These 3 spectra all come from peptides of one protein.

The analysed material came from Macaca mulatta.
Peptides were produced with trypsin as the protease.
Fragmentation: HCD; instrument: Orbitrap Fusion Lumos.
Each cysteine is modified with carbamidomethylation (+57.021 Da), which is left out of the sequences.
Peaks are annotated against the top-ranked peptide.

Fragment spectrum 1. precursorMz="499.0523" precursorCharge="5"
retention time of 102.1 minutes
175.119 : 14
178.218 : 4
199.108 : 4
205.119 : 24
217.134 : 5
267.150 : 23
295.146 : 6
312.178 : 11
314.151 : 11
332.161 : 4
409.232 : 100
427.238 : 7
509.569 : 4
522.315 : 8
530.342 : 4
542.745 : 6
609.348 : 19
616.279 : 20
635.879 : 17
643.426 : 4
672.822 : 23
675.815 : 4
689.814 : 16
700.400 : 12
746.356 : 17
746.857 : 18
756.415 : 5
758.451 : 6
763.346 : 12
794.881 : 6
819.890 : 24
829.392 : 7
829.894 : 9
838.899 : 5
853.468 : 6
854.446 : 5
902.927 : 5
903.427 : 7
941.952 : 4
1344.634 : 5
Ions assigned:
ion	m/z
y3	409.232
y3^2	205.119
b13^2	819.890
a2	267.150
y5	609.348
b11^2	689.814
y1	175.119
b12^2	763.346
PFS-18 internal	314.151
y2	312.178
y4	522.315
y7^2	427.238
y7	853.468
b2	295.146
y6	756.415
PFS internal	332.161
b15^2	941.952
Putative peptide: FFAREPQDSYHFLPFSLPHR
Confidence: confident

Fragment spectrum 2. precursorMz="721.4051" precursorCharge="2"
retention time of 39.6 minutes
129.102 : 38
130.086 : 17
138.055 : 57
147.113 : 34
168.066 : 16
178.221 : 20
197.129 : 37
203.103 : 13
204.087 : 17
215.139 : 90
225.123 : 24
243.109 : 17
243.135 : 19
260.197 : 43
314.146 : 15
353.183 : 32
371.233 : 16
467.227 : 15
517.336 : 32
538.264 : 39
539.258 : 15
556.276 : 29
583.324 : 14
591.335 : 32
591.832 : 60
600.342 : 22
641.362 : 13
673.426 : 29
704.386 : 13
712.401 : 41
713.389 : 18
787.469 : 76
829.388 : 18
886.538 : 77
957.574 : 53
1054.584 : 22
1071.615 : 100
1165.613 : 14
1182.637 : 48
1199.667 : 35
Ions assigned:
ion	m/z
y10	1071.615
a2	215.139
y8	886.538
y7	787.469
y11-17^2	591.832
y9	957.574
y2	260.197
precursor-18^2	712.401
b5-18	538.264
y1-18	129.102
y11	1199.667
y1	147.113
y4	517.336
y11-18^2	591.335
b3-18	353.183
b5	556.276
y6	673.426
b2-18	225.123
y11^2	600.342
y10-17	1054.584
b2	243.135
y1-17	130.086
QN internal	243.109
y3-18	371.233
QNA internal	314.146
b4-18	467.227
Putative peptide: EIQNAVNGVKEIK
Confidence: confident

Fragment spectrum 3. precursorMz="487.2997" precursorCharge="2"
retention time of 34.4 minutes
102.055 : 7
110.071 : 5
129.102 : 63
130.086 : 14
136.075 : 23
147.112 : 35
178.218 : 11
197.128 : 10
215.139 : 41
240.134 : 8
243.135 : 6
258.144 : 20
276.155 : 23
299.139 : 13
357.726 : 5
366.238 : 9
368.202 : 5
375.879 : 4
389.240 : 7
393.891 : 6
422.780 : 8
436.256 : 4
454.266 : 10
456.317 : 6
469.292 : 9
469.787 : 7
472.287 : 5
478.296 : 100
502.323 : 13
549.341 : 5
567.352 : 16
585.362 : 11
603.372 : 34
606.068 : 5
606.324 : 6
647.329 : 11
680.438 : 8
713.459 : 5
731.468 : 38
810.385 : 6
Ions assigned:
ion	m/z
precursor-18^2	478.296
y1-18	129.102
a2	215.139
y6	731.468
y1	147.112
y5	603.372
y2	276.155
y2-18	258.144
b5-18	567.352
y1-17	130.086
y4	502.323
b5	585.362
b4-18	454.266
y6^2	366.238
y7^2	422.780
b6-18	680.438
y3	389.240
a1	102.055
b2	243.135
IKTL internal	456.317
y6-17^2	357.726
y6-18	713.459
Putative peptide: EIKTLIEK
Confidence: confident

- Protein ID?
  Clusterin (CLU, A0A5F7ZJ02).

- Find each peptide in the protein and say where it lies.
  EIQNAVNGVKEIK (85-97), EIKTLIEK (95-102), FFAREPQDSYHFLPFSLPHR (235-254).

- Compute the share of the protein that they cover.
  Out of 489 residues, 38; that is 8%.